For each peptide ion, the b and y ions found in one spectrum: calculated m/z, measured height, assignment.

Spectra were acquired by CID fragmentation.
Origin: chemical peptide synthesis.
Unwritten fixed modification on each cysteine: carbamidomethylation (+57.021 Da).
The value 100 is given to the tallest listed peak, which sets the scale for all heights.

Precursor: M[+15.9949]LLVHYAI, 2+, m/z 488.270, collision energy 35
203.139 6 y2
261.127 26 b2
358.211 2 y6++
366.202 9 y3
374.211 40 b3
387.204 25 b6++
414.753 3 y7++
422.723 100 b7++
473.279 12 b4
503.261 18 y4
602.330 43 y5
610.338 9 b5
715.414 46 y6
773.401 14 b6
828.498 2 y7
844.439 58 b7

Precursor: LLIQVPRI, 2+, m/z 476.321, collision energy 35
227.175 41 b2
242.666 2 y4++
288.203 2 y2
306.695 3 y5++
340.259 21 b3
363.237 100 y6++
385.256 59 y3
410.774 18 b7++
419.779 22 y7++
468.318 58 b4
484.324 41 y4
567.386 28 b5
612.383 68 y5
664.439 2 b6
725.467 61 y6
820.540 6 b7
838.551 5 y7

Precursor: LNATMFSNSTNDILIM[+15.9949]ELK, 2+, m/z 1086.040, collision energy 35
389.239 26 y3
400.219 9 b4
531.260 26 b5
536.275 100 y4
552.802 9 y9++
603.326 4 y10++
649.359 57 y5
678.328 26 b6
703.863 35 y12++
747.379 35 y13++
762.443 78 y6
765.360 17 b7
820.914 9 y14++
875.527 57 y7
879.403 22 b8
886.434 22 y15++
936.958 26 y16++
966.435 26 b9
972.476 48 y17++
990.554 39 y8
1029.498 39 y18++
1067.483 13 b10
1104.597 35 y9
1181.526 13 b11
1205.645 48 y10
1292.677 65 y11
1296.552 26 b12
1406.720 39 y12
1409.637 30 b13
1493.752 87 y13
1522.721 39 b14
1635.805 39 b15
1640.820 61 y14
1771.860 26 y15
1782.840 17 b16
1911.883 13 b17

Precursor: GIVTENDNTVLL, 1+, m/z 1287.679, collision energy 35
559.345 2 y5
614.314 5 b6
674.372 2 y6
729.341 8 b7
788.415 4 y7
843.384 7 b8
917.457 2 y8
944.432 24 b9
1018.505 9 y9
1043.500 100 b10
1117.573 6 y10
1156.584 93 b11
1230.658 10 y11

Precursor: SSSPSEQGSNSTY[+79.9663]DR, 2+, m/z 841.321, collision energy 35
290.146 2 y2
533.176 5 y3
575.231 3 b6
634.223 6 y4
662.246 2 y11++
703.289 6 b7
710.772 100 y12++
721.255 11 y5
754.288 11 y13++
760.311 2 b8
797.805 1 y14++
922.330 7 y7
961.386 6 b10
979.352 30 y8
1048.418 1 b11
1107.410 1 y9
1149.465 2 b12
1236.453 3 y10
1323.485 2 y11
1420.538 2 y12
1507.522 2 b14

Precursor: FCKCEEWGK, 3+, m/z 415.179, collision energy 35
204.134 3 y2
298.620 2 b4++
308.106 8 b2
363.141 4 b5++
390.214 16 y3
404.668 5 y6++
427.662 4 b6++
436.201 1 b3
468.716 35 y7++
519.256 8 y4
520.702 4 b7++
549.213 100 b8++
648.299 3 y5
808.329 5 y6
854.317 1 b6

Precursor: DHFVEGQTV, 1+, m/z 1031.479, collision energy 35
400.162 36 b3
499.230 30 b4
533.257 3 y5
628.273 42 b5
632.325 9 y6
685.294 18 b6
779.393 14 y7
813.353 100 b7
914.400 70 b8
916.452 16 y8

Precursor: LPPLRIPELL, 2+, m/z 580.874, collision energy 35
211.144 12 b2
245.186 3 y2
308.197 1 b3
421.281 2 b4
458.784 9 b8++
471.281 18 y4
475.805 24 y8++
515.326 32 b9++
524.332 100 y9++
690.466 20 b6
740.466 3 y6
853.551 2 y7
916.561 6 b8
950.603 81 y8
1029.646 2 b9